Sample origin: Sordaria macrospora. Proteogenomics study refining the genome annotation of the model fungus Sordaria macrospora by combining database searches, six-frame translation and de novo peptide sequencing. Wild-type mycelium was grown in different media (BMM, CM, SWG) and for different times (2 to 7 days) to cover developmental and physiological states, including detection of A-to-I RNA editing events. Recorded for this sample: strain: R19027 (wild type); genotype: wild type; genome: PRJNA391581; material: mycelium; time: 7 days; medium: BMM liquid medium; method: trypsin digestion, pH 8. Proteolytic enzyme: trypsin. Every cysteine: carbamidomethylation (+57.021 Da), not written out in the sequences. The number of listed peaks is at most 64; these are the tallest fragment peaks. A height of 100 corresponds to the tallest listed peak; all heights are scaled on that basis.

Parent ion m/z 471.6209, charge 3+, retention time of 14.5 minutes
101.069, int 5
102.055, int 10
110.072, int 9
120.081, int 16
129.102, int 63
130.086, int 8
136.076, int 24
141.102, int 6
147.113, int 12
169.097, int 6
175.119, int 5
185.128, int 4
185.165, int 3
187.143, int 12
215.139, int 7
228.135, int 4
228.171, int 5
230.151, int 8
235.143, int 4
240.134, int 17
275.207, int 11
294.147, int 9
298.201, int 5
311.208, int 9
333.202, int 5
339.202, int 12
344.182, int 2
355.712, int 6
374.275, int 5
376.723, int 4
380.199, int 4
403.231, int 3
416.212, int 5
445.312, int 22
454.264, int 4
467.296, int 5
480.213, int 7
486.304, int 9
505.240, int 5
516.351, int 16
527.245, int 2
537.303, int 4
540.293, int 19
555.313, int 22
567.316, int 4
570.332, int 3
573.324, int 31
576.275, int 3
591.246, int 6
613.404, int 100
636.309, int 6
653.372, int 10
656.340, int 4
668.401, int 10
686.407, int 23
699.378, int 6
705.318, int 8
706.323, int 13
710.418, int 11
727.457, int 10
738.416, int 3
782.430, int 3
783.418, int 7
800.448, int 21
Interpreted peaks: 147.113 [y1], 275.207 [y2], 374.275 [y3], 445.312 [y4], 516.351 [y5], 613.404 [y6], 230.151 [b2], 573.324 [b5], 686.407 [b6], 800.448 [b7], 129.102 [y1-H2O], 130.086 [y1-NH3], 710.418 [y7-NH3], 355.712 [y7-NH3^2+], 454.264 [b4-H2O], 555.313 [b5-H2O], 668.401 [b6-H2O], 783.418 [b7-NH3], 141.102 [int(PA-CO)], 169.097 [int(PA)], 187.143 [int(TI-CO)], 215.139 [int(TI)], 228.135 [int(LN)], 228.171 [int(VK)], 240.134 [int(PAA)], 339.202 [int(PAAV)], 344.182 [int(TIE)], 467.296 [int(PAAVK)], 102.055 [E immonium]
Best hit: KTIETLNPAAVKK (firm)
Precursor error: +0.7 ppm
Matched intensity: 66%
Protein: PH domain-containing protein (SMACR_00211, A0A8S9A1B3)
Stretches of unproven order: K1-T2, I3-T5
Likely co-fragmented peptide: KFNDAEVQADM[Oxidation]K (3+, m/z 471.22): 294.147 [y2], 480.213 [y4], 505.240 [b4], 576.275 [b5], 705.318 [b6]